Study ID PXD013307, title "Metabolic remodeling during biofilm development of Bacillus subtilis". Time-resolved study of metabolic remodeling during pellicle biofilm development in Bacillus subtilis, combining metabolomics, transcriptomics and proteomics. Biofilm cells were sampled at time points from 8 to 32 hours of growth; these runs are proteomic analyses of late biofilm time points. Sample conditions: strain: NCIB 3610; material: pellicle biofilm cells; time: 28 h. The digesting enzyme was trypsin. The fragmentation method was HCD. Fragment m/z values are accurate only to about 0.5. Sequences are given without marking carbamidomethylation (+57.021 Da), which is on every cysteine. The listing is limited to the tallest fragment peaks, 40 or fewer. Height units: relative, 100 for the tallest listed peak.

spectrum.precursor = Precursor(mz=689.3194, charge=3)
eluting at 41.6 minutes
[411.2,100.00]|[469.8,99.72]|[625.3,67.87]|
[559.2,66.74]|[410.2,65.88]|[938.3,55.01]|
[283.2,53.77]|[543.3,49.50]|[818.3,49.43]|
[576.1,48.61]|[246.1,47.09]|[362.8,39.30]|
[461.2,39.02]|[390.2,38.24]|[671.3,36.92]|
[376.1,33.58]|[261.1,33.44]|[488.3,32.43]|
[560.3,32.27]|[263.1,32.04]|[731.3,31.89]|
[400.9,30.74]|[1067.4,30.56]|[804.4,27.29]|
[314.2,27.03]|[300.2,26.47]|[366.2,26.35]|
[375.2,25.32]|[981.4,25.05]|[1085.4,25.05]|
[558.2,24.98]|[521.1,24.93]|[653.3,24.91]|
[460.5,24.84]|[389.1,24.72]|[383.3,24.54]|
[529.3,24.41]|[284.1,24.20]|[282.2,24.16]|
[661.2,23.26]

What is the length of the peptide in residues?
17 residues in total.

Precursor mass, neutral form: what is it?
Computed: 2064.936 Da. Method: (m/z − 1.00728) × 3.

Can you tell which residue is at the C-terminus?
R (arginine).

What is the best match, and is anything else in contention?
1. EDRHDAVDFYQMAIEAR | 0.99

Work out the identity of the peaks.
246.1: y2, 362.8: b6++ or b9+++, 375.2: y3, 460.5: b8-H2O++, 469.8: b8++, 488.3: y4, 521.1: b4-NH3, 543.3: b9++, 559.2: y5, 560.3: y5 13C, 653.3: b5, 818.3: y7, 938.3: b8, 981.4: y8, 1085.4: b9

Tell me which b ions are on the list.
b5, b8 and b9.

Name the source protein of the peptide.
Rap phosphatase (rapP, R9RWQ9), residues 358 to 374.

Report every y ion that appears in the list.
y2, y3, y4, y5, y7 and y8.